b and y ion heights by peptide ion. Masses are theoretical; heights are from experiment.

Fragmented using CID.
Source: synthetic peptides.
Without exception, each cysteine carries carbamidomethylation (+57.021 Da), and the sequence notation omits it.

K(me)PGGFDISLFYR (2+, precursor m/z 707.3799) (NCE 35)
240.171	10	b2
297.192	1	b3
308.658	1	b6(2+)
338.182	3	y2
354.214	1	b4
399.729	2	y6(2+)
408.716	1	b8(2+)
457.243	3	y7(2+)
465.258	2	b9(2+)
485.251	6	y3
501.282	4	b5
530.777	5	y8(2+)
559.287	3	y9(2+)
587.798	3	y10(2+)
598.335	23	y4
616.309	59	b6
620.324	3	b11(2+)
636.325	30	y11(2+)
685.367	45	y5
729.393	5	b7
798.451	100	y6
816.425	3	b8
913.478	13	y7
929.509	15	b9
1060.546	4	y8
1076.578	17	b10
1117.568	16	y9
1174.589	42	y10
1239.641	14	b11
1271.642	64	y11

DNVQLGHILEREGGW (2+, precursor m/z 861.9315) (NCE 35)
329.146	8	b3
439.230	1	b8(2+)
448.183	1	y4
457.204	5	b4
548.780	4	y9(2+)
570.288	6	b5
577.291	2	y10(2+)
604.284	32	y5
627.310	3	b6
633.833	3	y11(2+)
638.344	7	b11(2+)
697.862	9	y12(2+)
702.865	17	b12(2+)
731.376	19	b13(2+)
733.326	27	y6
747.397	21	y13(2+)
759.887	22	b14(2+)
764.369	27	b7
804.418	33	y14(2+)
846.410	57	y7
877.453	20	b8
959.495	38	y8
990.537	16	b9
1096.553	35	y9
1119.579	19	b10
1153.575	100	y10
1266.659	38	y11
1275.680	4	b11
1394.718	8	y12
1404.723	1	b12

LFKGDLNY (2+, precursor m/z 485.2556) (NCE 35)
182.081	59	y1
261.160	23	b2
296.124	15	y2
337.697	19	b6(2+)
355.179	6	y6(2+)
389.255	6	b3
394.719	36	b7(2+)
409.208	7	y3
428.714	3	y7(2+)
446.276	2	b4
524.235	1	y4
561.303	9	b5
581.257	9	y5
674.387	27	b6
709.352	64	y6
788.430	100	b7
856.420	11	y7

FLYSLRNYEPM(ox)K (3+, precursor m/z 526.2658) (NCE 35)
261.160	9	b2
391.201	3	y3
577.287	6	y9(2+)
658.819	100	y10(2+)
715.842	6	b11(2+)